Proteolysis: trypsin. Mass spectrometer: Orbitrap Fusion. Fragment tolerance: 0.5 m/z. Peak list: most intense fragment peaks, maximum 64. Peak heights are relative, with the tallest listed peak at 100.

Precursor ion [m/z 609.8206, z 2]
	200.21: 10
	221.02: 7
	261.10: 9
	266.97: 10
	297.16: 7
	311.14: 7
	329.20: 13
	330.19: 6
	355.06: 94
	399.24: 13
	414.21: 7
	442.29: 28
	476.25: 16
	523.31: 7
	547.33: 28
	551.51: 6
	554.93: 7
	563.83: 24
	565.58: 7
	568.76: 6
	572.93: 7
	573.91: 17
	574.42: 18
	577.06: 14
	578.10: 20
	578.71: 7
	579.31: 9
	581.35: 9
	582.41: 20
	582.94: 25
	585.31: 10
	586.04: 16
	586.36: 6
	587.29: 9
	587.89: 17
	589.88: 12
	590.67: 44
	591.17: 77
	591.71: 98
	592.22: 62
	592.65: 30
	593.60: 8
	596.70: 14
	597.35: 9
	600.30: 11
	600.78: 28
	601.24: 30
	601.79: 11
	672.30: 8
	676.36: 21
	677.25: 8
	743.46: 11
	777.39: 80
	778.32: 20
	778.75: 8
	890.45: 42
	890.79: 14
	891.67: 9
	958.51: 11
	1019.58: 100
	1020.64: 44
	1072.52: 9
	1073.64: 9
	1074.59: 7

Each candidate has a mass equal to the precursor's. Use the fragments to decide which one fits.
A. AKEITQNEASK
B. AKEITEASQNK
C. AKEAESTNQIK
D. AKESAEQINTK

(B)

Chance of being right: 99%
Fragment assignments: b2 = 200.21; y2 = 261.10; b3-H2O = 311.14; b3 = 329.20; a4 = 414.21; b4 = 442.29; y4 = 476.25; y5 = 547.33; y10^2 = 574.42; precursor-H2O^2 = 601.24; b6 = 672.30; y6 = 676.36; y6 isotope = 677.25; b7 = 743.46; y7 = 777.39; y7 isotope = 778.32; y8 = 890.45; b9 = 958.51; y9 = 1019.58; y9 isotope = 1020.64; b10 = 1072.52